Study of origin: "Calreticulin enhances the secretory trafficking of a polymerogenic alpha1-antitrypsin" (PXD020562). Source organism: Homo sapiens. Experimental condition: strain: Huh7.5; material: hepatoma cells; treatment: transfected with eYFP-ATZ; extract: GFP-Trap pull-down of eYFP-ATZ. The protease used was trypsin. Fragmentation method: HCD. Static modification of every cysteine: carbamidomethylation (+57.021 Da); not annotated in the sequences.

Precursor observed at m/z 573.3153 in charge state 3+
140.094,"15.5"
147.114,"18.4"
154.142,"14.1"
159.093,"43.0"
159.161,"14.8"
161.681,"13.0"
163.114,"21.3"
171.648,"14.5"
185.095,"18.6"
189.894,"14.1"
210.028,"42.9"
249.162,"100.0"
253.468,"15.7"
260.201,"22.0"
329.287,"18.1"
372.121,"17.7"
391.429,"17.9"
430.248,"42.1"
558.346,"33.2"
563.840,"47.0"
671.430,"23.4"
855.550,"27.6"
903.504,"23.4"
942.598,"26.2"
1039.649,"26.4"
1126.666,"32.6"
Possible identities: {"YLWESPSLAIKPWK": 0.99}
Mods: none
Calculated monoisotopic mass: 1716.9239 Da
Share of listed intensity explained: 62%
Bond coverage: 8 of 13
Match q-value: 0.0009
Species: Homo sapiens
Observed mass: 1716.924 Da
Residues whose order the peaks leave open: Y1-E4, L8-A9, P12-W13
Assigned peaks: y1 = 147.114, y3 = 430.248, y4 = 558.346, y5 = 671.430, y7 = 855.550, y8 = 942.598, y9 = 1039.649, y10 = 1126.666, y10(2+) = 563.840, a2 = 249.162, int SP = 185.095, imm(W) = 159.093